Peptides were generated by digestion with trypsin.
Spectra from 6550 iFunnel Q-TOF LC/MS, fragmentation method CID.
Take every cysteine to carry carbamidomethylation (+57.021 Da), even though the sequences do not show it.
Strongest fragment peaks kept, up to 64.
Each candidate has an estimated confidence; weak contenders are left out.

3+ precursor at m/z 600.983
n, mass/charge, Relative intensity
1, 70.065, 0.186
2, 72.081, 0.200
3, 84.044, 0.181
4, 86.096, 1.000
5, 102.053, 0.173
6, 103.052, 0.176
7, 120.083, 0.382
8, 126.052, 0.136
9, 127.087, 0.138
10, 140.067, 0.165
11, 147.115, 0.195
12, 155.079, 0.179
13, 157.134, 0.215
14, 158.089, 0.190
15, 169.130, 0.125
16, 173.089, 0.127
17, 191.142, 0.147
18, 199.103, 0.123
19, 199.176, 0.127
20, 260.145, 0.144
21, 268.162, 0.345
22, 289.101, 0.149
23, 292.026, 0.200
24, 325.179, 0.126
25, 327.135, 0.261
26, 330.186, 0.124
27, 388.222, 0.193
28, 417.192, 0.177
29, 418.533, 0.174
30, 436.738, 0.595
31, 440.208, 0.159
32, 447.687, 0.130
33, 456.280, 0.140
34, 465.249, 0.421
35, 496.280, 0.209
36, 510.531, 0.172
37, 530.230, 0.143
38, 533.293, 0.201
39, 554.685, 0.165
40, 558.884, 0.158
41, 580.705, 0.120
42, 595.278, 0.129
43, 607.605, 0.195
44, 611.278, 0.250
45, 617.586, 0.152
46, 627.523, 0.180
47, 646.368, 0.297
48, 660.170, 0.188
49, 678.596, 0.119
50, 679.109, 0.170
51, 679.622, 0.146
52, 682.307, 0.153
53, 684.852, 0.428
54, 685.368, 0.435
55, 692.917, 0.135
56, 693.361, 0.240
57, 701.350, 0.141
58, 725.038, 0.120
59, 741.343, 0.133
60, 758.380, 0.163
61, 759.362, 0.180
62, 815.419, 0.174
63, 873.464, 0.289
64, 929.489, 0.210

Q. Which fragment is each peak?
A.
| m/z | ion |
|---|---|
| 147.115 | y1 |
| 533.293 | y5 |
| 646.368 | y6 |
| 436.738 | y8 2+ |
| 465.249 | y9 2+ |
| 684.852 | y14 2+ |
| 758.380 | y15 2+ |
| 173.089 | b2 |
| 759.362 | b8 |
| 929.489 | b10 |
| 155.079 | b2-H2O |
| 268.162 | b3-H2O |
| 741.343 | b8-H2O |
| 70.065 | P immonium |
| 72.081 | V immonium |
| 84.044 | E-H2O immonium |
| 86.096 | L/I immonium |
| 120.083 | F immonium |

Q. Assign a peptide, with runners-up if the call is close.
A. ATLFPGDGIGPEIAESVK, probability 0.99

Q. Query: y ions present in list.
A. y1, y5, y6, y8, y9, y14 and y15.

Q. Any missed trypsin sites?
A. Zero missed sites.